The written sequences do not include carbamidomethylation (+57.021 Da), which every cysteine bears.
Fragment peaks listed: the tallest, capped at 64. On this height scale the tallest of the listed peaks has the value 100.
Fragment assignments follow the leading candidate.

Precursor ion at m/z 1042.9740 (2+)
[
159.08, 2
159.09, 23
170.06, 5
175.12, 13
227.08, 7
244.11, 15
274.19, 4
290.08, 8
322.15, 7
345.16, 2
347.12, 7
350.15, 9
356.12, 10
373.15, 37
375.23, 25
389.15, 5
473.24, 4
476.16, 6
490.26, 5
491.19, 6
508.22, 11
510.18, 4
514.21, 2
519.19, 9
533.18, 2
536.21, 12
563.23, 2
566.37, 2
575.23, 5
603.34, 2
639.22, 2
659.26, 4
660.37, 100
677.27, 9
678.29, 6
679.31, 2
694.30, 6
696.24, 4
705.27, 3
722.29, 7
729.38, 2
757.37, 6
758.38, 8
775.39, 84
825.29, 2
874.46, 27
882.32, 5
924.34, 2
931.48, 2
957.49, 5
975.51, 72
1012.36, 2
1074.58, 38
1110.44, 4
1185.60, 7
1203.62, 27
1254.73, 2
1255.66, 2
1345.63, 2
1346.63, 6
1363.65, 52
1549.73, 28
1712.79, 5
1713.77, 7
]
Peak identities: 175.12 is y1+; 274.19 is y2+; 375.23 is y3+; 490.26 is y4+; 603.34 is y5+; 660.37 is y6+; 775.39 is y7+; 874.46 is y8+; 975.51 is y9+; 1074.58 is y10+; 1203.62 is y11+; 1363.65 is y12+; 1549.73 is y13+; 1712.79 is y14+; 244.11 is b2+; 373.15 is b3+; 536.21 is b4+; 722.29 is b5+; 882.32 is b6+; 1110.44 is b8+; 473.24 is y4-NH3+; 957.49 is y9-H2O+; 1185.60 is y11-H2O+; 1345.63 is y12-H2O+; 1346.63 is y12-NH3+; 345.16 is a3+; 508.22 is a4+; 694.30 is a5+; 290.08 is int(CE); 322.15 is int(YW-CO); 347.12 is int(WC); 350.15 is int(YW); 389.15 is int(CEV); 476.16 is int(WCE); 510.18 is int(YWC); 575.23 is int(WCEV); 639.22 is int(EYWC); 159.09 is immonium W
Proposed peptide: WGEYWCEVTVN[Deamidated]GLDTVR (secure)
Precursor error: +1.2 ppm; Share of listed intensity explained: 86%; Cleavages seen: 15 of 16; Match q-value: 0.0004; From protein: Large ribosomal subunit protein bL9m (MRPL9, Q9BYD2); Species: Homo sapiens; Observed mass: 2083.933 Da

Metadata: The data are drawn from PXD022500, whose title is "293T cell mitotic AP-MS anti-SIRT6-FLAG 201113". The specimen is from Homo sapiens. The protease used was trypsin. Fragmentation was carried out by HCD, with Q Exactive HF as the instrument.